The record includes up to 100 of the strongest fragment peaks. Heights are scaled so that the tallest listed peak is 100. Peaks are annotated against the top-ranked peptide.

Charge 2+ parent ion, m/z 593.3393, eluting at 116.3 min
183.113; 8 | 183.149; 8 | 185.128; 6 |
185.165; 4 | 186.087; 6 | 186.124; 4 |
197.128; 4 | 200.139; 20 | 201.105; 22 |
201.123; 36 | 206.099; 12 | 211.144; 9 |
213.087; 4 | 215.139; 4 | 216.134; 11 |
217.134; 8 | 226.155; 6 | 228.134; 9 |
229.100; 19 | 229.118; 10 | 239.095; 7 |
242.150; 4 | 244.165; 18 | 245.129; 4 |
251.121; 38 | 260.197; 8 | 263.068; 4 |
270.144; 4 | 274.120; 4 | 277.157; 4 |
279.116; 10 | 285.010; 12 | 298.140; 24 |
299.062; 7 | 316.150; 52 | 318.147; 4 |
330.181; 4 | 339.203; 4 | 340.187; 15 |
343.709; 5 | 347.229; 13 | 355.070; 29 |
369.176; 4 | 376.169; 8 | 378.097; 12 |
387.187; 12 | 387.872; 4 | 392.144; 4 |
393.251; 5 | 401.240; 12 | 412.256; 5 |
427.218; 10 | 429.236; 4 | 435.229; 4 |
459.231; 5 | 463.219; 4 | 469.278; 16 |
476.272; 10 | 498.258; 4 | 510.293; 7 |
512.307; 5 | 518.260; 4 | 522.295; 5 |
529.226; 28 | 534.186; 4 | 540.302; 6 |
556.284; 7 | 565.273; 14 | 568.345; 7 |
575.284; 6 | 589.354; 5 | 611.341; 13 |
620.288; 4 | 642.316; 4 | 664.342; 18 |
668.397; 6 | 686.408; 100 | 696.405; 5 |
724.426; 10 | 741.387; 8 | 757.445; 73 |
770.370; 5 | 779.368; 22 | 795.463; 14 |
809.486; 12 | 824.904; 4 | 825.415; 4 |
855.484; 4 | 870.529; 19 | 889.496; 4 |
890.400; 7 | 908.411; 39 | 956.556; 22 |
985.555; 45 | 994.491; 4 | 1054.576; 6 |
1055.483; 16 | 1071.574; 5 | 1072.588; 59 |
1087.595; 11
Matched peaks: 260.197 (y2) | 347.229 (y3) | 476.272 (y4) | 589.354 (y5) | 686.408 (y6) | 343.709 (y6++) | 757.445 (y7) | 870.529 (y8) | 985.555 (y9) | 1072.588 (y10) | 201.123 (b2) | 316.150 (b3) | 429.236 (b4) | 668.397 (y6-H2O) | 1054.576 (y10-H2O) | 183.113 (b2-H2O) | 298.140 (b3-H2O) | 401.240 (a4) | 340.187 (int PLE) | 387.187 (int SDIA) | 427.218 (int PLES) | 540.302 (int PLESL)
Peptide matches:
1. ISDIAPLESLK (prob. 99%)
Mods: none | Formula: C53H92N12O18 | Mass error: -1.0 ppm | Matched intensity: 42% | Bond coverage: 9 of 10 | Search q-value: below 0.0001 | Organism: Chlorobaculum tepidum | Neutral mass: 1184.664 Da | Order taken from the database: L10-K11
Likely co-fragmented peptide: NLKQEQQLALTSYIK/3 at m/z 593.00, with 228.134 (b2) | 510.293 (y4) | 611.341 (y5) | 724.426 (y6) | 741.387 (b6) | 795.463 (y7)

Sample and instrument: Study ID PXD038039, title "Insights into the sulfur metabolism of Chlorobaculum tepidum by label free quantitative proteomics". Material from Chlorobaculum tepidum TLS was analysed. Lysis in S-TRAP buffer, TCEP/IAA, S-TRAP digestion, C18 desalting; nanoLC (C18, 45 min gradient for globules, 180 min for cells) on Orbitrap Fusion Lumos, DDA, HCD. Experimental condition: material: whole cell lysate; time: 40 hours post incubation. The proteins were cleaved with trypsin. The fragments were produced by HCD.